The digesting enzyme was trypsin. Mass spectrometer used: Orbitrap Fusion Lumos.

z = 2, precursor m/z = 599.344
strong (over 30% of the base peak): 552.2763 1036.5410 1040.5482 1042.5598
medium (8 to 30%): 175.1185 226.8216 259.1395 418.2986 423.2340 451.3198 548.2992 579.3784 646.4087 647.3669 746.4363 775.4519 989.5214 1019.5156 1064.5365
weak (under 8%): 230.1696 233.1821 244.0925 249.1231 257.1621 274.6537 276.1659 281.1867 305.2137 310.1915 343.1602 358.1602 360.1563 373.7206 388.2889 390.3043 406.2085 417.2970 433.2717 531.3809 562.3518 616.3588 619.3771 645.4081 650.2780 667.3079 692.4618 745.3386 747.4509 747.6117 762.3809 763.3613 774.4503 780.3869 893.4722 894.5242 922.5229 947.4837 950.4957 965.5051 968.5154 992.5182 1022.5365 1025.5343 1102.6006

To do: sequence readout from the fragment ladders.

Precursor (2+) at m/z 599.344: neutral mass 1196.673 Da.

The y series is read from the C-terminus and starts from water plus a proton (19.018):
y1 175.1185: +156.1007 = R
y2 276.1659: +101.0474 = T
y3 423.2340: +147.0681 = F
y4 552.2763: +129.0423 = E
y5 667.3079: +115.0316 = D
y6 780.3869: +113.0790 = L/I
MH+ - last y ion: 417.29 = L/I with the terminal +304.21

The b ladder begins at 1.007 (a proton) and is read from the N-terminus:
b1 418.2986: +417.2913 = L/I with the terminal +304.21
b2 531.3809: +113.0823 = L/I
b3 646.4087: +115.0278 = D
b4 775.4519: +129.0432 = E
b5 922.5229: +147.0710 = F
Remainder from the last b ion to MH+ minus water: 257.15 = a mass that would fit R + T

Peptide matched to the spectrum: [+304.2071]-ILDEFTR, computed mass 1196.673 Da. These steps cannot tell L from I.

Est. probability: 0.99
Fragment ions: y4 (552.2763); b3 (646.4087); y3 (423.2340); b4 (775.4519); y1 (175.1185); b1 (418.2986); y2-17 (259.1395); y6 (780.3869); cleaved tag (305.2137); a4 (747.4509); b5 (922.5229); y5 (667.3079); internal LDE (358.1602); b2 (531.3809); a1 (390.3043); y3-17 (406.2085); y2 (276.1659); y5-17 (650.2780); y6-17 (763.3613); a5 (894.5242); y6-18 (762.3809)
Probably mixed in: [+304.2071]-QDVVQDLIQK[+304.2071], charge 3, m/z 598.69; its peaks: y1 (451.3198); b2 (548.2992); y2 (579.3784); b3 (647.3669); y3 (692.4618); b4 (746.4363); b6 (989.5214); b7 (1102.6006)